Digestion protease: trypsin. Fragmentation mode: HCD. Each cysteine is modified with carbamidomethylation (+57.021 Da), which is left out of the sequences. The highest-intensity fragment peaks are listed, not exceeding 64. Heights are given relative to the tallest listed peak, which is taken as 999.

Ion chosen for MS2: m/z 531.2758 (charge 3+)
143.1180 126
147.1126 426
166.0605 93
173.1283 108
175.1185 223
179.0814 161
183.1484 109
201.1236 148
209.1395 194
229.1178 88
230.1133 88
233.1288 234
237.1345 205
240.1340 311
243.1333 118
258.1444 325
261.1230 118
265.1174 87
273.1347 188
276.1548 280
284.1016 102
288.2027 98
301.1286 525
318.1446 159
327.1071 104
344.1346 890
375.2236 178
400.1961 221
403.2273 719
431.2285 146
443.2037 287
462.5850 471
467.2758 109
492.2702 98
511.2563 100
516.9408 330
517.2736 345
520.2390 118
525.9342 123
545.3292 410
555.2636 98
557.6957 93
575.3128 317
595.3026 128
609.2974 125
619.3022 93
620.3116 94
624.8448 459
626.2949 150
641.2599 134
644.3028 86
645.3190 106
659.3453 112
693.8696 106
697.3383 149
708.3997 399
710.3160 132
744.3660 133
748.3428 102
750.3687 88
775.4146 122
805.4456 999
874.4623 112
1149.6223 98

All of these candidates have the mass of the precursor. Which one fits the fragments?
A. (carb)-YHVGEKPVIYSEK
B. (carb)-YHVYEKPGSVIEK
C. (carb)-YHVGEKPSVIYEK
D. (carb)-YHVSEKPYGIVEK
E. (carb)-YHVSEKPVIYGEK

Selected: D, (carb)-YHVSEKPYGIVEK. Looking at matched b and y ions, we get 7 for A, 7 for B, 7 for C, 14 for D and 11 for E.

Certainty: 99%
Assignments: 805.4456 is y7; 344.1346 is b2; 403.2273 is y7²⁺; 462.5850 is y12³⁺; 624.8448 is y11²⁺; 147.1126 is y1; 545.3292 is y5; 708.3997 is y6; 258.1444 is y2-H2O; 575.3128 is y10²⁺; 443.2037 is b3; 276.1548 is y2; 233.1288 is internal PY-CO; 237.1345 is internal HV; 209.1395 is internal HV-CO; 375.2236 is y3; 179.0814 is a1; 318.1446 is internal PYG; 201.1236 is internal VE-CO; 431.2285 is internal PYGI; 641.2599 is b5-H2O; 609.2974 is b10²⁺; 261.1230 is internal PY; 467.2758 is y8²⁺; 1149.6223 is y10; 229.1178 is internal VE